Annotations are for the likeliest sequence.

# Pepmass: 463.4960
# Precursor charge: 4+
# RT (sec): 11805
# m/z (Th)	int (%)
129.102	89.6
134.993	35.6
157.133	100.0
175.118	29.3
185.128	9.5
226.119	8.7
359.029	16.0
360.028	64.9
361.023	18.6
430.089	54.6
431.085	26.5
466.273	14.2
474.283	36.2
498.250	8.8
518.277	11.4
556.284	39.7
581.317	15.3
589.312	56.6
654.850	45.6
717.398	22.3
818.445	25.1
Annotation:
157.13 a2
175.12 y1
185.13 b2
466.27 y7^2
474.28 y3
556.28 y13^3
581.32 y9^2
589.31 y4
654.85 y10^2
717.40 y5
818.45 y6
Possible peptides:
- ALDDKFTELTKDWLR	99%
Modified residues: none | Mass error: -1.4 ppm | Bonds covered: 9 of 14 | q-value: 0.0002 | Source protein: DNA helicase-related protein (PP_3691, Q88GN0) | Position in protein: 1470-1484 | Residues whose order the peaks leave open: A1-L2, D3-K5, T7-E8, W13-L14

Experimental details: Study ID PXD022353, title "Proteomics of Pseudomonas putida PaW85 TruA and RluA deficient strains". The sample was taken from Pseudomonas putida KT2440. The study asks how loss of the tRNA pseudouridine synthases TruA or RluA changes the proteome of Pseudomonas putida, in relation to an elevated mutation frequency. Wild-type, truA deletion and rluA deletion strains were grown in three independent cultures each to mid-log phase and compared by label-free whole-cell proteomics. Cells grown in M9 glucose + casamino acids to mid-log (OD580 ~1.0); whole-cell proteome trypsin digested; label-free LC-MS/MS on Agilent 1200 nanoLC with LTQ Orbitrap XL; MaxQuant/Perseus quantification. Conditions of this sample: strain: PaW85 (KT2440 isogenic); material: whole cells; genotype: rluA deletion; medium: M9 glucose + casamino acids; time: mid-log phase. enzyme=trypsin. Spectra from LTQ Orbitrap XL.